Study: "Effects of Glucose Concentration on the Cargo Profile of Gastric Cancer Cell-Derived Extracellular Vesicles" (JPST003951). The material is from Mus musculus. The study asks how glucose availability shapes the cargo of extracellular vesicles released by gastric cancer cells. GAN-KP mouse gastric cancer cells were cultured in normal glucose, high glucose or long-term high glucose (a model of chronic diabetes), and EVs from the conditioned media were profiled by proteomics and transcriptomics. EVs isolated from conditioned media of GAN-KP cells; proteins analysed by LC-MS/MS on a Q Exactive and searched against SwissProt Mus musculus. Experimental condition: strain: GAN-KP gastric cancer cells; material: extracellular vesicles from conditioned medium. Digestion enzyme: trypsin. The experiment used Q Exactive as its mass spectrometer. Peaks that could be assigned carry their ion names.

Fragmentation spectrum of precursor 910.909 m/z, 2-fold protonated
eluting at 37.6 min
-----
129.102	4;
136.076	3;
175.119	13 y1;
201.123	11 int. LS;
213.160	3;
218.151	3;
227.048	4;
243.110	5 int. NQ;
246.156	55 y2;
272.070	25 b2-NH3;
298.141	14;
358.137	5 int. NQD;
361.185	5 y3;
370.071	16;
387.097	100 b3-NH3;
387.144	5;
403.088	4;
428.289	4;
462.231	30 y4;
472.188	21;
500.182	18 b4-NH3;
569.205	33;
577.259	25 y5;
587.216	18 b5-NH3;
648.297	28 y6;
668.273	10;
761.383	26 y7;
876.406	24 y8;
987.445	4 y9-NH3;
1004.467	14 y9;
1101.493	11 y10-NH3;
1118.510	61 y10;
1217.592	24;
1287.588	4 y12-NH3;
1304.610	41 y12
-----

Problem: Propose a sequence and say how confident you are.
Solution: C(cam)QDLSVNQDLADTDAR [very likely, 95%]

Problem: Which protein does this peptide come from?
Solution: Annexin A1 (Anxa1, P10107), residues 189 to 204.

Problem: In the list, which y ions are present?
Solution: y1, y2, y3, y4, y5, y6, y7, y8, y9, y10 and y12.

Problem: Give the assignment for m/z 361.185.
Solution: m/z 361.185 = y3; the last 3 residues (DAR), charge 1+.